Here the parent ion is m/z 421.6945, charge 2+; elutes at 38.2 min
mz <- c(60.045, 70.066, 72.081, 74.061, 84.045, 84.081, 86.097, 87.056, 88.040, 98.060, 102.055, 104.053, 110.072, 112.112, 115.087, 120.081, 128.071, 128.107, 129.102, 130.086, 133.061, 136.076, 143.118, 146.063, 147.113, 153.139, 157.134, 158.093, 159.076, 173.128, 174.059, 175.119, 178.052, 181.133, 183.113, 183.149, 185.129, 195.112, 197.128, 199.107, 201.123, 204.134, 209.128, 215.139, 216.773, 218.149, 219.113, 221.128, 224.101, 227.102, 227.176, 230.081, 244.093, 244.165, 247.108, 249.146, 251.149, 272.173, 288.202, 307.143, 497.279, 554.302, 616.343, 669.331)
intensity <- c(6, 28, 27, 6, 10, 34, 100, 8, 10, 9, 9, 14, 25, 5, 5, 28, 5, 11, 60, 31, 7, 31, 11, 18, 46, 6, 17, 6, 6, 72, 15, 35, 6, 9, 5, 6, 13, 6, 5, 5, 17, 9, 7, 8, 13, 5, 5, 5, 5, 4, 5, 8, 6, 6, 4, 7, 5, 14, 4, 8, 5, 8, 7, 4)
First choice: [+42.0106]-MDGPQPR (secure)
Modified residues: acetylation on the N-terminus | Precursor mass error: -0.9 ppm | Bond coverage: 5 of 6 | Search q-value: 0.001 | Organism: Mus musculus
Interpreted peaks:
imm P: 70.066
imm Q-NH3: 84.045
imm D: 88.040
imm M: 104.053
a1: 146.063
y1-NH3: 158.093
b1: 174.059
y1: 175.119
y4^2+: 249.146
y2: 272.173
y4: 497.279
y5: 554.302
y6: 669.331

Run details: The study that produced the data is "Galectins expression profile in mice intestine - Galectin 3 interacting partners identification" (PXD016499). The analysed material came from Mus musculus. The sample: strain: C57BL/6; material: jejunum enterocytes. Enzymatic digestion was performed using trypsin. Method used for fragmentation: HCD.